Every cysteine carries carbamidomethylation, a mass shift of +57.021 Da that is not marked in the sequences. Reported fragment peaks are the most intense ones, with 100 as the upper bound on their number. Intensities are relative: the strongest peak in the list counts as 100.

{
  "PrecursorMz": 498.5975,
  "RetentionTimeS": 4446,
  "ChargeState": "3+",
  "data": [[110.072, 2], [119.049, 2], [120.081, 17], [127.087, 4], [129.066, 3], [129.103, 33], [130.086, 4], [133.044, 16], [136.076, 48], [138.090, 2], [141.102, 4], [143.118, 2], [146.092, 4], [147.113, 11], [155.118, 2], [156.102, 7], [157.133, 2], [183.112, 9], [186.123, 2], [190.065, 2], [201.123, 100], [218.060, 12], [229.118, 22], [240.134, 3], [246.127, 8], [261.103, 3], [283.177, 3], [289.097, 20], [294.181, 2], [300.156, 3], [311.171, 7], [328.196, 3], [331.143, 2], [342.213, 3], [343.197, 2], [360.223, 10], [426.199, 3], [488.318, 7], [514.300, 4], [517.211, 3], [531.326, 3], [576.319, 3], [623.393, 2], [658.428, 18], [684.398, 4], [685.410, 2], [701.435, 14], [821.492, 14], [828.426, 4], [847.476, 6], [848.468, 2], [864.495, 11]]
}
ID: DLAGCIYGLK[+43.0058]NVK (90%)
Mods: carbamylation on K10
Precursor mass error: -0.1 ppm
Bonds covered: 8 of 12
Source protein: Isocitrate dehydrogenase [NADP] (DPMN_020982, A0A9D4NM55)
Taxon: Dreissena polymorpha
Precursor neutral mass: 1492.771 Da
Residues the ladder does not order: D1-L2, G4-C5, G8-L9, N11-V12
Labelled peaks:
- y1, 147.113
- y3, 360.223
- y4, 531.326
- y6, 701.435
- y7, 864.495
- b2, 229.118
- b3, 300.156
- b5, 517.211
- y1-18, 129.103
- y1-17, 130.086
- y3-18, 342.213
- y3-17, 343.197
- y4-17, 514.300
- y6-17, 684.398
- y7-17, 847.476
- a2, 201.123
- AG internal, 129.066
- GC-28 internal, 190.065
- GC internal, 218.060
- AGC internal, 289.097
- GCI internal, 331.143
- Imm-C(cam), 133.044
- Imm-Y, 136.076

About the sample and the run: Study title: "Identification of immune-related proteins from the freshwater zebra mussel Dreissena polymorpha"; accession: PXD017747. Sample: Dreissena polymorpha. The peptides result from digestion with trypsin. MS used: Q Exactive HF.